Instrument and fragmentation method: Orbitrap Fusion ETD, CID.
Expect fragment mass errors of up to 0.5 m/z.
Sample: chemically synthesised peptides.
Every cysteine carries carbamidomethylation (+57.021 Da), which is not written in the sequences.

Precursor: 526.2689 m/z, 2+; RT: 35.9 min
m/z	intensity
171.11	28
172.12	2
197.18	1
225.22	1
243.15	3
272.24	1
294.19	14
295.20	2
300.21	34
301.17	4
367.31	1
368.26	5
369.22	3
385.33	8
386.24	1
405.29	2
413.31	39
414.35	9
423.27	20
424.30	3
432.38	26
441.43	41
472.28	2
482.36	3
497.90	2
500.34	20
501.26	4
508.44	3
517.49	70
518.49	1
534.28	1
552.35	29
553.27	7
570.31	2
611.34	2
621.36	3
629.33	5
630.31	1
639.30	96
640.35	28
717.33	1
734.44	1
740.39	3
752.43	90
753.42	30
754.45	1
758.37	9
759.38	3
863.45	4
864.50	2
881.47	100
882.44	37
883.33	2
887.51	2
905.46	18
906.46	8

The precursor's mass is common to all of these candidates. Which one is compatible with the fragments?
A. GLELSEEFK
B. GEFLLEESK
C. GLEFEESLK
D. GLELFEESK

A: GLELSEEFK. Count of matched b and y ions: 15 for A, 2 for B, 7 for C and 9 for D.

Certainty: 99%
Explained peaks:
171.11 b2
294.19 y2
300.21 b3
385.33 a4
413.31 b4
414.35 b4 M+1
423.27 y3
424.30 y3 M+1
432.38 y7-H2O^2+
441.43 y7^2+
482.36 b5-H2O
497.90 y8^2+
500.34 b5
501.26 b5 M+1
517.49 precursor-H2O^2+
552.35 y4
553.27 y4 M+1
611.34 b6-H2O
621.36 y5-H2O
629.33 b6
630.31 b6 M+1
639.30 y5
640.35 y5 M+1
740.39 b7-H2O
752.43 y6
753.42 y6 M+1
758.37 b7
759.38 b7 M+1
863.45 y7-H2O
881.47 y7
882.44 y7 M+1
887.51 b8-H2O
905.46 b8
906.46 b8 M+1